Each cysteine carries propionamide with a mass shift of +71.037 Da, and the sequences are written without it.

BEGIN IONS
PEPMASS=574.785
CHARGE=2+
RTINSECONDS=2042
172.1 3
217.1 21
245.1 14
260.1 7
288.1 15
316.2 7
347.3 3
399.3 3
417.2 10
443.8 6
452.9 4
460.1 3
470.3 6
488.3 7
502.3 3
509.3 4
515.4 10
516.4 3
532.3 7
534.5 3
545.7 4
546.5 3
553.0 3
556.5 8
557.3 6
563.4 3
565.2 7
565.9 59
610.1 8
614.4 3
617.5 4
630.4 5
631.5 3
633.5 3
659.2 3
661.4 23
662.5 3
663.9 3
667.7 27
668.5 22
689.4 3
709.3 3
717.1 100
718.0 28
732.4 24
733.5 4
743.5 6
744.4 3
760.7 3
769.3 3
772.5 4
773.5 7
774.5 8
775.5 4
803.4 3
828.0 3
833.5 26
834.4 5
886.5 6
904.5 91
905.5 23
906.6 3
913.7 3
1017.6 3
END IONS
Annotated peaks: {"904.5": "y8", "565.9": "parent-H2O^2", "833.5": "y7", "732.4": "y6", "905.5": "y8 iso1", "661.4": "y5", "217.1": "a2", "288.1": "a3", "245.1": "b2", "417.2": "y3 or b4", "515.4": "y4-NH3", "532.3": "y4", "316.2": "b3", "488.3": "b5", "886.5": "y8-H2O", "470.3": "b5-H2O", "834.4": "y7 iso1", "733.5": "y6 iso1", "617.5": "b6", "662.5": "y5 iso1", "516.4": "y4-NH3 iso1", "1017.6": "y9"}
Interpretation: MIATAEDLER (prob. 99%)
PTMs: none
Molecular formula: C47H81N13O18S
Calculated mass: 1147.5543 Da
Matched intensity: 53%
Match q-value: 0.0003
Order taken from the database: D7-R10

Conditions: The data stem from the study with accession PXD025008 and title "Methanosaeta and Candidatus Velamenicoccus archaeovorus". Metaproteomics of a methanogenic limonene-degrading enrichment culture containing Methanosaeta and the Omnitrophica (OP3) epibiont Candidatus Velamenicoccus archaeovorus, to study its predatory metabolism. Two replicate cultures were split by differential centrifugation into three cell fractions (10kS cells, 100S aggregates, 100S cells), each separated by SDS-PAGE into 10 gel slices. The sample: run type: fraction series; organism: Methanosaeta and Candidatus Velamenicoccus archaeovorus (enrichment culture); material: cells; medium: methanogenic medium with limonene as carbon source; extract: 10 000 S pellet (10kS cells); fraction: gel slice 10. The digestion used trypsin. Fragment spectra were generated by CID and measured on LTQ Orbitrap Velos. The fragment scans are low resolution (about ±0.5 m/z).